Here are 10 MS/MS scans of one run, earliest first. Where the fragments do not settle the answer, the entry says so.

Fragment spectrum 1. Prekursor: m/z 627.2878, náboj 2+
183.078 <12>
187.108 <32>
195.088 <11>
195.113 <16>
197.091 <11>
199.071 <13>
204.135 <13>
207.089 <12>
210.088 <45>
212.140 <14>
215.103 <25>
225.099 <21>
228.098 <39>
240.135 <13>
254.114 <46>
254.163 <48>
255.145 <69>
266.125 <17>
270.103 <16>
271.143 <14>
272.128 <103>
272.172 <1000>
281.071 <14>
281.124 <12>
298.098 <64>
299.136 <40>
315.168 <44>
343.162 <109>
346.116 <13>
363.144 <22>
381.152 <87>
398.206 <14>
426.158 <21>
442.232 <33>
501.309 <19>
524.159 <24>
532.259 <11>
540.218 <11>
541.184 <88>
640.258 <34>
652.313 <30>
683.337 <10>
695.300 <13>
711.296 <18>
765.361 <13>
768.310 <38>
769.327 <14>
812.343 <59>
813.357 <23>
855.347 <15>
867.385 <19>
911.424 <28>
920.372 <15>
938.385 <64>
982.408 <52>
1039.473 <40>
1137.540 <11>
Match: [Delta:H(2)C(2)]-TSGAVC[Carbamidomethyl]HQDPR (strong)
PTMs: an acetaldehyde adduct on the N-terminus and carbamidomethylation on C6; Protein's organism: Homo sapiens
Labelled peaks: 187.108 = a2; 197.091 = b2-H2O; 215.103 = b2; 254.114 = b3-H2O; 254.163 = y2-H2O; 255.145 = y2-NH3; 266.125 = int. HQ; 270.103 = int. C[Carbamidomethyl]H-CO; 272.128 = b3; 272.172 = y2; 298.098 = int. C[Carbamidomethyl]H; 315.168 = a4; 343.162 = b4; 381.152 = int. HQD; 426.158 = int. C[Carbamidomethyl]HQ; 442.232 = b5; 541.184 = int. C[Carbamidomethyl]HQD; 652.313 = y5; 812.343 = y6; 867.385 = b8; 911.424 = y7; 982.408 = b9; 1039.473 = y9

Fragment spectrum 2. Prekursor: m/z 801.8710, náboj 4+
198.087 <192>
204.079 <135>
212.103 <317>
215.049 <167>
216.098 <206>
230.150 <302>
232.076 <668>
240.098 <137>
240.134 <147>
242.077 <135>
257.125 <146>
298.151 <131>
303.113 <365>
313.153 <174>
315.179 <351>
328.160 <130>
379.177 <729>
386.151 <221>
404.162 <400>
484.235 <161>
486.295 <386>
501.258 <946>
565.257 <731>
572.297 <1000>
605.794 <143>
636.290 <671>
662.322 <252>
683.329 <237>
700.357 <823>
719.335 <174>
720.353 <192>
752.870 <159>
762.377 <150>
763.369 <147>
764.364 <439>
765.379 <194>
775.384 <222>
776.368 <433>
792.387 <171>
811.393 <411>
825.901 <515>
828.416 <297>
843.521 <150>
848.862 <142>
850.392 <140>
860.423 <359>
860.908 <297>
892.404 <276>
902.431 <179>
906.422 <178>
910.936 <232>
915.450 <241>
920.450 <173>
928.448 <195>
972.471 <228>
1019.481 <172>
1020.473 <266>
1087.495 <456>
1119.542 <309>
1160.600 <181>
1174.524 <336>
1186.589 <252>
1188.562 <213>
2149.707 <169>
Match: AC[Carbamidomethyl]ATKPEELSVHNNVSTQSN[Deamidated]GSQQAWGM[Oxidation]R (weak); or AC[Carbamidomethyl]ATKPEELSVHNNVSTQSNGSQQAWGM[Oxidation]R at M+1 (very weak)
Protein's organism: Homo sapiens
Labelled peaks (top candidate): 204.079 = a2; 232.076 = b2; 303.113 = b3; 315.179 = y3-CH4SO; 379.177 = y3; 386.151 = b4-H2O; 404.162 = b4; 501.258 = y4-CH4SO; 565.257 = y4; 572.297 = y5-CH4SO; 636.290 = y5; 662.322 = b12++; 700.357 = y6-CH4SO; 719.335 = b13++; 764.364 = y6; 776.368 = b14++; 825.901 = b15++; 828.416 = y7-CH4SO; 860.423 = b16-H2O++; 860.908 = b16-NH3++; 892.404 = y7; 910.936 = b17-H2O++; 915.450 = y8-CH4SO; 972.471 = y9-CH4SO; 1087.495 = b10; 1174.524 = y11-CH4SO; 1186.589 = b11

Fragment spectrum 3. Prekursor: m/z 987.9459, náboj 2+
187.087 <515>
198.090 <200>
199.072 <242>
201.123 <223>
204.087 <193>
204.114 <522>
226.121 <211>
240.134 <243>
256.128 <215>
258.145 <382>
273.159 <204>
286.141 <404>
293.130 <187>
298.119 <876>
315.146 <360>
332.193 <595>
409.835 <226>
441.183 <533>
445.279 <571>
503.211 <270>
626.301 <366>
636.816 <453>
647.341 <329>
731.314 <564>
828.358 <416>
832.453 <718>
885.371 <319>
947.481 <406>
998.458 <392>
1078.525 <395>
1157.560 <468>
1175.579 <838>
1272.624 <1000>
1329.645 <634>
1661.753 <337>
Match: WQDDTGPPMDK[Carbamidomethyl]SDLGQK (moderate)
Labelled peaks: 256.128 = int. TGP; 258.145 = y2-NH3; 286.141 = int. DLG; 298.119 = b2-NH3; 315.146 = b2; 332.193 = y3; 441.183 = int. PPMD; 445.279 = y4; 503.211 = int. DK[Carbamidomethyl]SD; 626.301 = int. PPMDK[Carbamidomethyl]; 636.816 = y11++; 647.341 = y6; 832.453 = y7; 947.481 = y8; 1078.525 = y9; 1157.560 = y10-H2O; 1175.579 = y10; 1272.624 = y11; 1329.645 = y12

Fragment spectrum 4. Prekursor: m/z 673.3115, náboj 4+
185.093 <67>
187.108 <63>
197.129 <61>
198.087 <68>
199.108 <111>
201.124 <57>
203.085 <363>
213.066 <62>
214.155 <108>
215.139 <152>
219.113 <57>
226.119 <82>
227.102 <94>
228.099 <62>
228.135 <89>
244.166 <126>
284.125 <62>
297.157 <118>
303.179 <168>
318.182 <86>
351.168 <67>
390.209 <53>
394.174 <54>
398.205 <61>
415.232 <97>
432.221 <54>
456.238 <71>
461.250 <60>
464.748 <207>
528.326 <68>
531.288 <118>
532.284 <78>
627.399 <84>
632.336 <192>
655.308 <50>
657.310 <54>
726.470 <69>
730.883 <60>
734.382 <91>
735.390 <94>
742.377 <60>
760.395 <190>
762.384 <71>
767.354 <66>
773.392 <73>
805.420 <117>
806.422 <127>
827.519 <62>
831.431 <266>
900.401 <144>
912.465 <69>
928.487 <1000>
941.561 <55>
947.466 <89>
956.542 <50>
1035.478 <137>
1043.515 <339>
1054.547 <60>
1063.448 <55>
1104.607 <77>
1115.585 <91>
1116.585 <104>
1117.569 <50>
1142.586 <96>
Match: SC[Carbamidomethyl]TTESC[Carbamidomethyl]DFVRAMVDPAQTVEQR at M+3 (strong)
PTMs: carbamidomethylation on C2 and carbamidomethylation on C7; Protein's organism: Homo sapiens
Labelled peaks: 284.125 = int. DPA; 297.157 = int. PAQ; 303.179 = y2; 398.205 = int. PAQT; 432.221 = y3; 456.238 = y8-NH3++; 464.748 = y8++; 531.288 = y4; 632.336 = y5; 742.377 = y6-H2O; 760.395 = y6; 831.431 = y7; 928.487 = y8; 1043.515 = y9; 1142.586 = y10

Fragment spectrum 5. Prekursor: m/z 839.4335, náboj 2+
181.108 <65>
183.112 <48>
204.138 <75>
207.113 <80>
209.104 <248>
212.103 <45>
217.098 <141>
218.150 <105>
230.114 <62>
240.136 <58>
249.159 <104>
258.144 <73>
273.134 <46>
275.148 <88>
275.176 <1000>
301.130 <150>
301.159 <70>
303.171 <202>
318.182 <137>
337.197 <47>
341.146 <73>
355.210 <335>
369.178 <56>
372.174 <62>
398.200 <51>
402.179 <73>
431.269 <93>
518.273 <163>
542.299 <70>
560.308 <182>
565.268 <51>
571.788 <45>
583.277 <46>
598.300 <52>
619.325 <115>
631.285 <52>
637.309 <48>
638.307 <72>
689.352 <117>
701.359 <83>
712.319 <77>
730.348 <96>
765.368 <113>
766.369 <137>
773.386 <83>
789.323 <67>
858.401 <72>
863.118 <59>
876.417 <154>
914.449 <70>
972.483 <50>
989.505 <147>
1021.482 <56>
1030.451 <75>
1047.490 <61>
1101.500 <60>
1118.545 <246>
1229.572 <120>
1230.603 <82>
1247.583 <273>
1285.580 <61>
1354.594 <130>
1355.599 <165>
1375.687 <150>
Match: [Delta:H(2)C(2)]-LYKEELEQTYHAK (strong)
PTMs: an acetaldehyde adduct on the N-terminus; Protein's organism: Homo sapiens
Labelled peaks: 181.108 = int. HA-CO; 209.104 = int. HA; 212.103 = int. QT-H2O; 218.150 = y2; 230.114 = int. QT; 240.136 = int. KE-H2O; 258.144 = int. KE; 273.134 = int. YH-CO; 275.176 = a2; 301.130 = int. YH; 303.171 = b2; 337.197 = y3-H2O; 355.210 = y3; 372.174 = int. EEL; 402.179 = int. TYH; 431.269 = b3; 518.273 = y4; 542.299 = b4-H2O; 560.308 = b4; 571.788 = b9-H2O++; 619.325 = y5; 689.352 = b5; 730.348 = y6-NH3; 766.369 = b12++; 858.401 = y7-H2O; 876.417 = y7; 914.449 = b7-NH3; 972.483 = y8-NH3; 989.505 = y8; 1118.545 = y9; 1229.572 = y10-H2O; 1247.583 = y10; 1375.687 = y11

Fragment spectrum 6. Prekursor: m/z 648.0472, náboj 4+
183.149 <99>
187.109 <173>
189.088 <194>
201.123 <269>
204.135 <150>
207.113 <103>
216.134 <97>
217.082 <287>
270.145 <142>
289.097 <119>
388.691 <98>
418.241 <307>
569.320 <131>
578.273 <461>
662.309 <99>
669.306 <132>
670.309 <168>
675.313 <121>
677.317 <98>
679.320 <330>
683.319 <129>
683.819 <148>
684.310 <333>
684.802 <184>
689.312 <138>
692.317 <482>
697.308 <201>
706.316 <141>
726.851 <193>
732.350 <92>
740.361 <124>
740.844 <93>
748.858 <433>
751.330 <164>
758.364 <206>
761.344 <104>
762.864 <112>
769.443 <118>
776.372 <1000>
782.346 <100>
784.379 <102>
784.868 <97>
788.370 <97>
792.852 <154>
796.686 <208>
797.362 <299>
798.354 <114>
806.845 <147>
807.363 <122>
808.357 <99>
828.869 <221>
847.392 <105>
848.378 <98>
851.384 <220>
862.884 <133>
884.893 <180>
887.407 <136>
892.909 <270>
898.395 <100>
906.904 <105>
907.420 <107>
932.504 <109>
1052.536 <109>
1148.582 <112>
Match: VM[Oxidation]PFSTAC[Carbamidomethyl]NTPLSNFESHQNYK at M+1 (weak)
Labelled peaks: 388.691 = y6++; 578.273 = b5; 675.313 = y11-NH3++; 679.320 = b6; 683.819 = y11++; 732.350 = y12++; 758.364 = y6-H2O; 776.372 = y6; 887.407 = y7-H2O

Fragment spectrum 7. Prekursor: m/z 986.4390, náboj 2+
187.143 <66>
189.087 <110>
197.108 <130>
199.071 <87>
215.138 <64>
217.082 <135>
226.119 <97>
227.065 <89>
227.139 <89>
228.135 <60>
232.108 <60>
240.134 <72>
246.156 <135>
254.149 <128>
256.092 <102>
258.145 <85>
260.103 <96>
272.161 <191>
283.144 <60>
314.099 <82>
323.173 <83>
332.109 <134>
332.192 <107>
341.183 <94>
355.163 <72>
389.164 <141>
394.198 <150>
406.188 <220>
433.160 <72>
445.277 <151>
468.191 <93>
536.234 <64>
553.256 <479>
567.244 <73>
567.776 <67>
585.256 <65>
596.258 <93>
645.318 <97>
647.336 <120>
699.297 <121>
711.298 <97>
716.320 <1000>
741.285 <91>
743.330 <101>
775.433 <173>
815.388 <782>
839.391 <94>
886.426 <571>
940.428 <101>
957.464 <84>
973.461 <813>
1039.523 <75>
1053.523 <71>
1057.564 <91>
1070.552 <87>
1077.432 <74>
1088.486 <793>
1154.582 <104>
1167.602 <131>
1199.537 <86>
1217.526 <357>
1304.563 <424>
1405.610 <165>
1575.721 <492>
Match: NISSEHSM[Oxidation]SSTPLTIGEK + a calcium ion in place of two protons (+37.947 Da) (site open) (very weak)
Labelled peaks: 228.135 = b2; 314.099 = y2; 567.244 = y5-H2O; 585.256 = y5; 1199.537 = y11-H2O; 1217.526 = y11; 1304.563 = y12

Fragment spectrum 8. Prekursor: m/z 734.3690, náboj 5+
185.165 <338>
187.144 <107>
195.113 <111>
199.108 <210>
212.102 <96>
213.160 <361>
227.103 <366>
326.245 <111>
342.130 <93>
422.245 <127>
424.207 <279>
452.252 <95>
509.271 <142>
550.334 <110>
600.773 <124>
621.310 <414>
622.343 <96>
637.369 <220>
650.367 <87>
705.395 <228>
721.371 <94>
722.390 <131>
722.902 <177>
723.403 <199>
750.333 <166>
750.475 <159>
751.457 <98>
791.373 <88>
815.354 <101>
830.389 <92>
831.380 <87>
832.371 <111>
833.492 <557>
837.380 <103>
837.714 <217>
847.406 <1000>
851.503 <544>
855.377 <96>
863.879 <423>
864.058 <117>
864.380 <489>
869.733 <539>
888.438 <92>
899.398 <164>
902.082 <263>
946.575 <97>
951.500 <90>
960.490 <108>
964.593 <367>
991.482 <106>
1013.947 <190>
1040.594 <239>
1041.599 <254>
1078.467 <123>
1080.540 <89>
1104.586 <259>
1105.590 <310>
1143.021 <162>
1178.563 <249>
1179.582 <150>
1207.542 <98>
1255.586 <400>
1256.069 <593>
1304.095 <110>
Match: KPPNLSITIPPPEKETQAPGEQDSMLPEGFQNR with a sodium ion in place of a proton (+21.982 Da) (unlocalised) (weak)
Labelled peaks: 195.113 = int. PP; 199.108 = int. PE-CO; 212.102 = int. PN; 227.103 = int. PE; 424.207 = y7++; 452.252 = int. PPEK; 509.271 = int. PPNLS; 550.334 = b5; 621.310 = y5; 637.369 = b6; 815.354 = y14++; 830.389 = y7-NH3; 833.492 = b8-H2O; 837.380 = y22+++; 837.714 = y22+++ isotope; 847.406 = y7; 851.503 = b8; 863.879 = y15++; 864.380 = y15++ isotope; 869.733 = y23+++; 899.398 = y16++; 902.082 = y24+++; 946.575 = b9-H2O; 960.490 = y8; 964.593 = b9; 1013.947 = y18++; 1078.467 = y19++; 1104.586 = b21-NH3++; 1178.563 = y10; 1304.095 = y23++

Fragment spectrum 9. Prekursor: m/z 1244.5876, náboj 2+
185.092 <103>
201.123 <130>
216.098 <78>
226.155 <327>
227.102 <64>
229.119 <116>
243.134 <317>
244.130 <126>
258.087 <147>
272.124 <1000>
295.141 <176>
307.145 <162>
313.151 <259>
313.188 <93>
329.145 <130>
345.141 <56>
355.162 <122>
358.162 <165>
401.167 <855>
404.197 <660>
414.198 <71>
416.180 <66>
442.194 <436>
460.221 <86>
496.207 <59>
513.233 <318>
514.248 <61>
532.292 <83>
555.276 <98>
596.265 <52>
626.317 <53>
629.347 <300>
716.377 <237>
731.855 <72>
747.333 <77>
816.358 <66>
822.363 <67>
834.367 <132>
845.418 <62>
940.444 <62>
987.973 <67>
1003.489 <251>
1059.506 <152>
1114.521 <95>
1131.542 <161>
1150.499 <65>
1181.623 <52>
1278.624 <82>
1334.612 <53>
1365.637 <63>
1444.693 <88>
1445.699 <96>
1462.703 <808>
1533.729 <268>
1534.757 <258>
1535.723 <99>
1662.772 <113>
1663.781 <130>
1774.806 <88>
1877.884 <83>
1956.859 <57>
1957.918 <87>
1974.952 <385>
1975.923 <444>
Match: [Carbamyl]-DLELPSQEAPSFQGTESPKPC[Carbamidomethyl]K (strong)
PTMs: carbamylation on the N-terminus and carbamidomethylation on C21; Protein's organism: Homo sapiens
Labelled peaks: 185.092 = int. PS; 216.098 = int. SQ; 226.155 = int. PK; 243.134 = int. LE; 244.130 = a2; 272.124 = b2; 295.141 = int. PSQ-H2O; 307.145 = y2; 313.151 = int. PSQ; 313.188 = int. SPK; 329.145 = int. QEA; 345.141 = int. SQE; 401.167 = b3; 404.197 = y3; 416.180 = int. SQEA; 442.194 = int. PSQE; 460.221 = int. PSFQ; 513.233 = int. PSQEA; 514.248 = b4; 532.292 = y4; 629.347 = y5; 716.377 = y6; 731.855 = y13++; 845.418 = y7; 987.973 = y18++; 1003.489 = y9; 1114.521 = y10-NH3; 1131.542 = y10; 1278.624 = y11; 1365.637 = y12; 1444.693 = y13-H2O; 1445.699 = y13-NH3; 1462.703 = y13; 1533.729 = y14; 1662.772 = y15; 1663.781 = y15 isotope; 1877.884 = y17; 1956.859 = b18; 1957.918 = y18-NH3; 1974.952 = y18

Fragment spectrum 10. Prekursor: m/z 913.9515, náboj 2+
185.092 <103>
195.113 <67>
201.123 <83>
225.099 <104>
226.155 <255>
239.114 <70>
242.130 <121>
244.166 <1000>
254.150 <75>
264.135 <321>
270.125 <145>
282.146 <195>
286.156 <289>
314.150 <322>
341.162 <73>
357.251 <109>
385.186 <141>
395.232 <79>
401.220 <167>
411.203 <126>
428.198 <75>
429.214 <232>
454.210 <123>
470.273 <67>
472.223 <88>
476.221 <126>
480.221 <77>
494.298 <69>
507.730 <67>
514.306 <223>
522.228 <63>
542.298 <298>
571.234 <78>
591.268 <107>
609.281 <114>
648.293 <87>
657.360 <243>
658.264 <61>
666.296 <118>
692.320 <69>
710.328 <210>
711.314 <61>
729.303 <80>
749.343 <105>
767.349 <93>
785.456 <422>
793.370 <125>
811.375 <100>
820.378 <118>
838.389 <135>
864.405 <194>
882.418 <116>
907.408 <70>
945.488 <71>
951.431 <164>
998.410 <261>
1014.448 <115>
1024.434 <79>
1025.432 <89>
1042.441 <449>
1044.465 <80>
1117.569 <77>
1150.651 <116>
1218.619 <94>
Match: [Acetyl]-TWAAHTTAC[Carbamidomethyl]PPSFLPK (weak)
Labelled peaks: 226.155 = y2-H2O; 244.166 = y2; 264.135 = int. PPS-H2O; 282.146 = int. PPS; 357.251 = y3; 411.203 = int. AHTT; 429.214 = int. PPSF; 454.210 = b4-H2O; 472.223 = b4; 542.298 = int. PPSFL; 591.268 = b5-H2O; 609.281 = b5; 692.320 = b6-H2O; 710.328 = b6; 785.456 = y7; 793.370 = b7-H2O; 811.375 = b7; 864.405 = b8-H2O; 882.418 = b8; 945.488 = y8; 1014.448 = a9; 1024.434 = b9-H2O; 1025.432 = b9-H2O isotope; 1042.441 = b9; 1117.569 = y10; 1218.619 = y11

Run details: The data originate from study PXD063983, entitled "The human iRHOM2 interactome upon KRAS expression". The sample is from Homo sapiens. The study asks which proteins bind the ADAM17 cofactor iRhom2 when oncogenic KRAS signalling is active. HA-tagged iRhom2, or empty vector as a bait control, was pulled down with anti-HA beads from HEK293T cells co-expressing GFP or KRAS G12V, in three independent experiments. Conditions of this sample: material: cells (anti-HA immunoprecipitate); genotype: HA-iRhom2 wild type; treatment: GFP control; medium: DMEM high glucose with 10% FBS; extract: anti-HA pull-down, on-bead tryptic digest. Cleaved with trypsin. The instrument was Q Exactive, and the fragmentation method was HCD.